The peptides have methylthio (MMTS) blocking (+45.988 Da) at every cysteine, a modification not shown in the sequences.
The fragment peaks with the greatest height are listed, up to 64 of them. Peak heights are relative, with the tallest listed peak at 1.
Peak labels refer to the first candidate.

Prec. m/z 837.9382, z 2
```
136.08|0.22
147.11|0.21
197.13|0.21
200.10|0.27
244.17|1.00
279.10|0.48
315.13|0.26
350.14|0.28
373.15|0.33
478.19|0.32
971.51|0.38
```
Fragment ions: 147.11 (y1 +K); 244.17 (y2 +P); 971.51 (y9); 279.10 (b2 +YD); 350.14 (b3 +A); 478.19 (b4 +Q); 200.10 (int(AQ)); 315.13 (int(DAQ)); 373.15 (int(NNSG)); 136.08 (imm(Y))
Top candidate: YDAQLILENNSGIPK
Probability correct: 90%
Alternative assignments: -
Modified residues: none
Calculated mass: 1673.8625 Da
Precursor mass error: -0.4 ppm
Share of listed intensity explained: 95%
Protein: Histone-lysine N-methyltransferase KMT5B (KMT5B, Q4FZB7)
Protein's organism: Homo sapiens
Residues whose order the peaks leave open: Y1-D2, L7-I13

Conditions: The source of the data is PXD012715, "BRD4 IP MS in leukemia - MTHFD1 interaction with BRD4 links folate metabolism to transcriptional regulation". Taxon: Homo sapiens. The sample: material: nuclear extract of leukemia cells; treatment: anti-BRD4 pull-down; extract: BRD4 immunopurification, on-bead digest. The proteins underwent trypsin digestion. Fragment spectra were generated by HCD and measured on Q Exactive.